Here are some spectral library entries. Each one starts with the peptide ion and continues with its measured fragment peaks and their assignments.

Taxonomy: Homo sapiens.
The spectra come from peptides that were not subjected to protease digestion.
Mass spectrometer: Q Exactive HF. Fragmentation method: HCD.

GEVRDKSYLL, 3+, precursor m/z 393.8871
84.046	4	Imm-E-H2O
84.082	9	Imm-K-NH3
84.872	1	?
86.098	100	Imm-L/I
86.101	2	?
91.055	1	?
102.056	8	Imm-E
118.087	1	?
119.050	1	?
120.082	3	?
124.041	3	?
129.103	6	?
132.103	45	y1
136.077	25	Imm-Y
141.067	12	?
149.777	1	?
159.078	16	a2
178.087	2	?
187.073	10	b2
204.140	2	?
205.098	1	?
212.262	8	?
223.109	7	internal-SY-CO
243.136	1	?
249.161	4	?
251.104	4	internal-SY
284.037	1	?
291.579	1	?
302.347	3	?
316.524	1	?
350.137	1	?
361.206	2	?
362.694	2	?
368.217	1	?
368.693	4	?
377.219	1	?
377.698	3	b7-H2O++
386.704	1	b7++
399.261	1	?
417.748	11	?
420.734	1	?
445.232	2	?
454.239	6	?
459.228	2	b8-H2O++
468.237	2	b8++
473.762	1	?
490.778	1	?
496.780	1	?
497.292	2	y8++
499.303	2	internal-VRDK
501.775	2	?
502.274	3	?
510.780	10	?
557.271	2	b5
574.297	2	?
657.365	1	?
685.365	4	b6
721.404	2	?
749.401	2	?
754.393	2	b7-H2O
772.399	1	b7
862.482	2	?
907.475	1	a8
935.460	1	b8
Confidence: 99%

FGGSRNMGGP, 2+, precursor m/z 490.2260
70.066	32	Imm-P
72.081	20	?
74.061	5	?
84.045	6	?
84.082	15	?
86.097	20	?
88.040	8	?
91.058	6	?
102.056	7	?
110.072	11	?
116.071	89	y1
120.081	100	Imm-F
129.103	32	?
132.102	6	?
136.076	6	?
141.066	10	?
157.134	23	?
159.077	24	?
166.054	10	?
171.077	4	?
171.150	7	?
173.092	62	y2
177.103	14	a2
185.128	16	?
187.072	17	?
189.088	6	?
201.124	12	?
205.098	15	b2
212.811	7	?
217.082	5	?
230.114	8	y3
240.134	5	?
253.086	15	?
303.654	4	?
337.673	5	?
355.167	12	?
362.193	10	?
363.790	24	?
381.801	14	?
397.796	5	?
398.684	7	?
401.985	9	?
408.788	10	?
418.996	9	?
419.996	34	?
420.994	4	?
426.246	5	?
426.798	10	?
471.796	22	?
619.295	5	b6
631.297	4	y6
660.289	6	?
709.328	7	?
717.310	5	?
718.331	4	y7
722.341	7	a7
750.335	10	b7
775.353	23	y8
779.362	6	a8
796.360	7	?
807.358	22	b8
832.374	37	y9
836.385	8	a9
864.378	22	b9
Confidence: 99%

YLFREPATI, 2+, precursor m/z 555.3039
84.045	24	Imm-E-H2O
84.082	7	?
86.097	100	Imm-L/I
101.072	26	?
110.072	6	?
120.081	53	Imm-F
129.066	5	?
129.103	11	?
132.102	55	y1
136.076	81	Imm-Y
155.082	14	?
173.129	5	?
187.145	10	?
197.129	10	?
199.108	9	?
199.181	6	?
200.103	20	?
201.087	16	?
201.124	5	?
211.430	12	?
215.140	14	y2-H2O
218.114	8	?
229.119	6	?
229.155	14	?
230.077	4	?
233.150	39	y2
242.151	14	?
243.134	15	?
249.160	70	a2
268.166	7	?
270.145	7	internal-PAT
276.135	5	?
277.155	16	b2
286.177	9	y3-H2O
288.156	56	?
312.147	4	?
389.187	7	?
401.241	7	y4
425.235	6	?
433.220	5	internal-FRE
504.213	12	?
512.273	8	y5-H2O
569.377	8	?
580.324	7	b4
597.373	12	?
601.309	6	?
651.281	10	?
681.374	6	a5
684.350	5	?
686.386	5	y6
702.259	7	?
702.357	5	?
709.368	14	b5
779.344	8	?
815.444	15	y7-H2O
833.453	49	y7
849.464	26	a7
877.458	40	b7
880.492	6	?
934.477	6	?
946.533	6	y8
950.510	9	a8
960.496	11	b8-H2O
978.508	14	b8
Confidence: 99%